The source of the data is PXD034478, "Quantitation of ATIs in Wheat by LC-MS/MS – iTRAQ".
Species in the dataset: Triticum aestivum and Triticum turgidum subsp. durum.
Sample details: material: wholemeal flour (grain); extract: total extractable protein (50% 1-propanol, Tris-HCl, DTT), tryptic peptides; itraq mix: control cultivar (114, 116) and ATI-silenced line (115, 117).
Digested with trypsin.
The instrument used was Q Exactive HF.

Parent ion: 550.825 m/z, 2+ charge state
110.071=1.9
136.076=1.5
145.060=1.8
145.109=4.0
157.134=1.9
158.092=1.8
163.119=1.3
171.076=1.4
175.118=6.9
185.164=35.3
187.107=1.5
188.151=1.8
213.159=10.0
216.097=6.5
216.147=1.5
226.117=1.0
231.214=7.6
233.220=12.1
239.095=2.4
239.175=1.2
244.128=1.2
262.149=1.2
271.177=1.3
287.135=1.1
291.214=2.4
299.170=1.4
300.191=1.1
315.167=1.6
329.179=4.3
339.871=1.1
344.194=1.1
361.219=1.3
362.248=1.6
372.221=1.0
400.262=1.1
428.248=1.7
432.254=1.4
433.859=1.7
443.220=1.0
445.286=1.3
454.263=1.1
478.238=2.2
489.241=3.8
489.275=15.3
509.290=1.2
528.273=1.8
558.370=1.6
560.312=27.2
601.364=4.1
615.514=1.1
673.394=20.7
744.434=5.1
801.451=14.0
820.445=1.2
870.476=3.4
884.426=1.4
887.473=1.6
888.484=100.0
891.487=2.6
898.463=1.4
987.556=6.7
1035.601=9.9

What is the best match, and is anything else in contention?
* LVSGAIAGAVSR, probability 99%

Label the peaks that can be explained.
888.48 → y10
185.16 → a2
560.31 → y6
673.39 → y7
489.28 → y5
801.45 → y9
213.16 → b2
175.12 → y1
987.56 → y11
216.10 → int SGA
744.43 → y8
329.18 → int SGAI
870.48 → y10-H2O
145.06 → int SG
158.09 → y1-NH3
428.25 → b5
315.17 → int VSGA
187.11 → int VS
432.25 → y4
299.17 → int AGAV
361.22 → y3
244.13 → int VSG
262.15 → y2
300.19 → b3
344.19 → y3-NH3
226.12 → int VSG-H2O

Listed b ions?
b2, b3 and b5.

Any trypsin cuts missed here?
Zero missed sites.